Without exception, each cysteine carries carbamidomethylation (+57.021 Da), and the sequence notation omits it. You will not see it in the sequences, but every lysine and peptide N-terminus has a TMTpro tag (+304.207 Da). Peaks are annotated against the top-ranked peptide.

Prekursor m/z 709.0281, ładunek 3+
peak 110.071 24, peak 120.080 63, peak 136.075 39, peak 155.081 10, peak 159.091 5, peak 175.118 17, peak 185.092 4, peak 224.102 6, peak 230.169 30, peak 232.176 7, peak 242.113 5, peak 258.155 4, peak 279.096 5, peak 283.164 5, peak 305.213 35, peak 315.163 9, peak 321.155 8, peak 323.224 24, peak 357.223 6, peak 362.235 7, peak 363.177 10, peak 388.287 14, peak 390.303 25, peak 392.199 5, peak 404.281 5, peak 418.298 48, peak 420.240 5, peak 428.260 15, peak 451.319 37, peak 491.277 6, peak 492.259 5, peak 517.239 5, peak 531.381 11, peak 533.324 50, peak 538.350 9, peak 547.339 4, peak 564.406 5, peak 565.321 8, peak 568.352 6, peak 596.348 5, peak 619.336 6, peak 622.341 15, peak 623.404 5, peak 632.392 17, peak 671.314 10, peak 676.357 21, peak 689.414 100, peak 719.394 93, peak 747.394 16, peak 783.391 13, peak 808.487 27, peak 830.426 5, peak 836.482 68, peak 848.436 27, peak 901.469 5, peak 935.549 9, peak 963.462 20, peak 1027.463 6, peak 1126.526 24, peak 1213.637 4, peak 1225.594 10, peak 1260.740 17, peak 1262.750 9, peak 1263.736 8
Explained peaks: 175.118 -> y1 +R | 492.259 -> y4 +AVM[Oxidation] | 315.163 -> y5^2 +H | 783.391 -> y7 +PG | 392.199 -> y7^2 | 1027.463 -> y9 +DE | 418.298 -> b1 +I | 533.324 -> b2 +D | 632.392 -> b3 +V | 689.414 -> b4 +G | 836.482 -> b5 +F | 935.549 -> b6 +V | 1213.637 -> b8 +YD | 258.155 -> y2-64 | 357.223 -> y3-64 | 428.260 -> y4-64 | 565.321 -> y5-64 | 283.164 -> y5-64^2 | 622.341 -> y6-64 | 719.394 -> y7-64 | 848.436 -> y8-64 | 963.462 -> y9-64 | 1126.526 -> y10-64 | 1225.594 -> y11-64 | 390.303 -> a1 | 808.487 -> a5 | 155.081 -> int(PG) | 279.096 -> int(YD) | 363.177 -> int(PGHA) | 110.071 -> imm H | 120.080 -> imm F | 136.075 -> imm Y | 305.213 -> tag ion
Proposed sequence: IDVGFVYDEPGHAVM[Oxidation]R - 0.99
Modified residues: oxidation on M15
Elemental formula: C89[13C]7H146N22[15N]2O28S
Precursor error: -0.5 ppm
Matched intensity: 73%
Protein: Myoferlin (Myof, Q69ZN7)
Protein positions: 282-297
Order taken from the database: P10-G11, A13-M15

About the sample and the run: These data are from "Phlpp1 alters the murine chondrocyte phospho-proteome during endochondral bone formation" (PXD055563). Organism: Mus musculus. Sample conditions: material: chondrocytes; extract: total protein (unenriched); fraction: 12. The protein sample was treated with trypsin for digestion. Instrument | Orbitrap Fusion Lumos.